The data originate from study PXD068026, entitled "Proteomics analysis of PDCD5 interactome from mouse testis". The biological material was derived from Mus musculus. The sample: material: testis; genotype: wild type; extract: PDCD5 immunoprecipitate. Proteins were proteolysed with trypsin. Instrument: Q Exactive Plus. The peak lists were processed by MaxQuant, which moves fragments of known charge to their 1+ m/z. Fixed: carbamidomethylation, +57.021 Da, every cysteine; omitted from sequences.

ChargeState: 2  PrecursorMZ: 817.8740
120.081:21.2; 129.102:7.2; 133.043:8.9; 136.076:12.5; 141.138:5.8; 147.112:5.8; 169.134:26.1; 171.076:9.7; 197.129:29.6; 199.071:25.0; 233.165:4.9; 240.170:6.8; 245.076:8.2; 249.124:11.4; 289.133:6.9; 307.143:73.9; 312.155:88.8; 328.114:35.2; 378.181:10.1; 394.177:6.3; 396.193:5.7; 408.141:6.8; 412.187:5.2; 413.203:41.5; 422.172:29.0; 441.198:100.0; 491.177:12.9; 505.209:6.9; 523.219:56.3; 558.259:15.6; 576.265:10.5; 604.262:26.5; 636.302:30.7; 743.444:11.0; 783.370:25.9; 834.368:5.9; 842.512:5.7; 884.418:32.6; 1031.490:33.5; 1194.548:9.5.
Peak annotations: 147.112 is y1 +K | 307.143 is y2 +C | 422.172 is y3 +D | 523.219 is y4 +T | 636.302 is y5 +I | 783.370 is y6 +F | 884.418 is y7 +T | 1031.490 is y8 +F | 1194.548 is y9 +Y | 197.129 is b2 +(+26)-IG | 312.155 is b3 +D | 441.198 is b4 +E | 604.262 is b5 +Y | 129.102 is y1-H2O | 289.133 is y2-H2O | 505.209 is y4-H2O | 834.368 is b7-H2O | 169.134 is a2 | 413.203 is a4 | 576.265 is a5 | 245.076 is int(DE) | 249.124 is int(FT) | 378.181 is int(FTF-H2O) | 394.177 is int(YFT-H2O) | 396.193 is int(FTF) | 408.141 is int(DEY) | 412.187 is int(YFT) | 120.081 is immonium F | 133.043 is immonium C(cam) | 136.076 is immonium Y
Proposed sequence: (+26)-IGDEYFTFITDCK
Estimated probability: 0.90
Other contenders: none found
PTMs: an acetaldehyde adduct on the N-terminus
Theoretical neutral mass: 1633.7334 Da
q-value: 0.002
From protein: T-complex protein 1 subunit gamma (Cct3, P80318)
Location: 355-367
Protein's organism: Mus musculus
Precursor neutral mass: 1633.733 Da
Residues the ladder does not order: I1-G2